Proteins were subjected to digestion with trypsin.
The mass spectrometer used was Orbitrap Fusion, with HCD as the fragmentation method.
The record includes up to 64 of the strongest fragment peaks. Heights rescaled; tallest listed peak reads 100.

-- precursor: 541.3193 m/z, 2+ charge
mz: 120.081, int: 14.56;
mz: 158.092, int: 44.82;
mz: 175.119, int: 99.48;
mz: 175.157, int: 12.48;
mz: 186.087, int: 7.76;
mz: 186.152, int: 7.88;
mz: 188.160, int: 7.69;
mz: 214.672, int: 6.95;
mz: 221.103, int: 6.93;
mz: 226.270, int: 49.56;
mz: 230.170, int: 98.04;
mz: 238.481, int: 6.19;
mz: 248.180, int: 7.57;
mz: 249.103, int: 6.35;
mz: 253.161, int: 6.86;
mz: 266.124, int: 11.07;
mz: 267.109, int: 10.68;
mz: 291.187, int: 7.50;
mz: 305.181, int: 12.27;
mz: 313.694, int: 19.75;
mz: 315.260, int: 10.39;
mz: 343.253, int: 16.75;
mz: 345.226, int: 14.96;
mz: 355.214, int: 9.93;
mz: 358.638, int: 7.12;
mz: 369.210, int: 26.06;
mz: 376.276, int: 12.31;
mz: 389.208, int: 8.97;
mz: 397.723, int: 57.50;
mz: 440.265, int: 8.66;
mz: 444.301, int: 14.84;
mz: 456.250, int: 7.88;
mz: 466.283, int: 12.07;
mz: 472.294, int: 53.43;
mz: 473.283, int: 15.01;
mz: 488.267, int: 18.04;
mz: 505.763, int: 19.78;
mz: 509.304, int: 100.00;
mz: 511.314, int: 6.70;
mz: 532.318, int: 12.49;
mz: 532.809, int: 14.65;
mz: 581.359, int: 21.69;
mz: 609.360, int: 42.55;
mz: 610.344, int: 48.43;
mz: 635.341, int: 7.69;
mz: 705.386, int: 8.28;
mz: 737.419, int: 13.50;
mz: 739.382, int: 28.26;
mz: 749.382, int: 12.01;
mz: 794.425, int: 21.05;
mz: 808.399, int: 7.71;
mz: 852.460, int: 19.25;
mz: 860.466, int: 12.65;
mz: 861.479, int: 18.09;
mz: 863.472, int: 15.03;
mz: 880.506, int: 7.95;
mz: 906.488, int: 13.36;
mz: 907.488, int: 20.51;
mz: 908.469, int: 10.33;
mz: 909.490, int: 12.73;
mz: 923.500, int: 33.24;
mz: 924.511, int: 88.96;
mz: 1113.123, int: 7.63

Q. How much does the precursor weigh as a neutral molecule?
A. From (m/z − 1.00728) × 2 we get 1080.624 Da.

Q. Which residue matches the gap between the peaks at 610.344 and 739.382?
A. The residue matching the gap of 129.038 is glutamate (E), residue mass 129.043.

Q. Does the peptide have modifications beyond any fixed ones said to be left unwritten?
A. Yes, the peptide is modified: a TMT 6/10/11-plex tag on the N-terminus.

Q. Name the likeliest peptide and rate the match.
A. [+229.1629]-LEHQGIR
Confidence in the match: 0.99
Other contenders: nothing close

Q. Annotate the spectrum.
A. [(175.119, "y1"), (345.226, "y3"), (473.283, "y4"), (610.344, "y5"), (739.382, "y6"), (343.253, "b1"), (472.294, "b2"), (609.360, "b3"), (737.419, "b4"), (369.210, "b4++"), (794.425, "b5"), (397.723, "b5++"), (158.092, "y1-NH3"), (456.250, "y4-NH3"), (389.208, "b5-NH3++"), (315.260, "a1"), (444.301, "a2"), (581.359, "a3"), (532.318, "prec-H2O++"), (532.809, "prec-NH3++"), (186.087, "int QG"), (266.124, "int HQ"), (267.109, "int EH"), (230.170, "tag ion")]

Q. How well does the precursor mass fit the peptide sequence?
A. The computed m/z is 541.3194; the error is therefore -0.2 ppm.

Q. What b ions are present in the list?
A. b1, b2, b3, b4 and b5.

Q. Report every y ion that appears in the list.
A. y1, y3, y4, y5 and y6.

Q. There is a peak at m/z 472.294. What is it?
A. Assignment for m/z 472.294: b2, i.e. the first 2 residues (LE), charge 1+.